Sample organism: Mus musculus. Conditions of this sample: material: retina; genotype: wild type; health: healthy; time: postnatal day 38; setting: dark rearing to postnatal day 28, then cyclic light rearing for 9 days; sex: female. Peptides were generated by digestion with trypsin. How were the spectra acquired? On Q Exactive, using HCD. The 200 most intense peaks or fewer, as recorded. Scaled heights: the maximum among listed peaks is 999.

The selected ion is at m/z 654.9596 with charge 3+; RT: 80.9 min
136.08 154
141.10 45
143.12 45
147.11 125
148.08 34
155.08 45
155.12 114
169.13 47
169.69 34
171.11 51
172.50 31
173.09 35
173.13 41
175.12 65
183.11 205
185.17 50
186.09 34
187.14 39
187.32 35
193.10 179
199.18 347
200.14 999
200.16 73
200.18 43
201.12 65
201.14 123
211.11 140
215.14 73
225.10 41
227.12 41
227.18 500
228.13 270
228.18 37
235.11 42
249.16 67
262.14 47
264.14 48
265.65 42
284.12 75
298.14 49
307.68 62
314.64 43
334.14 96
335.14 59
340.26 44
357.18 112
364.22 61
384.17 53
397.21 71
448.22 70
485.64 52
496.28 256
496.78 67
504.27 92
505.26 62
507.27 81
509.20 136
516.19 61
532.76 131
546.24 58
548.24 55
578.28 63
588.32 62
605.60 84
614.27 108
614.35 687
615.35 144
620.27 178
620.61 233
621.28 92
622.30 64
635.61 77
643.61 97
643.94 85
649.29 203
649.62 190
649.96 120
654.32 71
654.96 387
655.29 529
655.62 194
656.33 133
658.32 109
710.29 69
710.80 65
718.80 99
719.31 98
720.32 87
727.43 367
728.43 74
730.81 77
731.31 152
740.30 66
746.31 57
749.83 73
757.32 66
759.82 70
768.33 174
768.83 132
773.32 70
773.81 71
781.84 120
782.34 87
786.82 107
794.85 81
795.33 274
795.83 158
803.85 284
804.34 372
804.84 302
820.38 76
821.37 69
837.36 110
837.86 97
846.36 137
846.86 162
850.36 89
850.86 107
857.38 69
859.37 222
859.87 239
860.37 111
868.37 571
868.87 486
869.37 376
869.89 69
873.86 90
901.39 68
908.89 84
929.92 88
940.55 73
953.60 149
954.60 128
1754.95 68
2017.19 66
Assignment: NLEAVETLGSTSTIC[Carbamidomethyl]SDK plus a calcium ion in place of two protons (+37.947 Da), site not determined
P(correct): 90%
Neutral mass: 1961.857 Da
Peak labels: 147.11 (y1); 200.14 (a2); 211.11 (b2-NH3); 228.13 (b2); 262.14 (y2); 357.18 (b3); 509.20 (y4); 622.30 (y5); 649.29 (prec-NH3+++); 649.62 (prec-NH3+++ iso1); 649.96 (prec-NH3+++ iso2); 654.96 (prec+++); 655.29 (prec+++ iso1); 655.62 (prec+++ iso2); 710.29 (y13-NH3++); 710.80 (y13-NH3++ iso1); 718.80 (y13++); 719.31 (y13++ iso1); 759.82 (y14-NH3++); 768.33 (y14++); 768.83 (y14++ iso1); 794.85 (y15-H2O++); 795.33 (b7); 803.85 (y15++); 859.37 (y16-H2O++); 859.87 (y16-H2O++ iso1); 860.37 (y16-H2O++ iso2); 868.37 (y16++); 868.87 (y16++ iso1); 869.37 (y16++ iso2)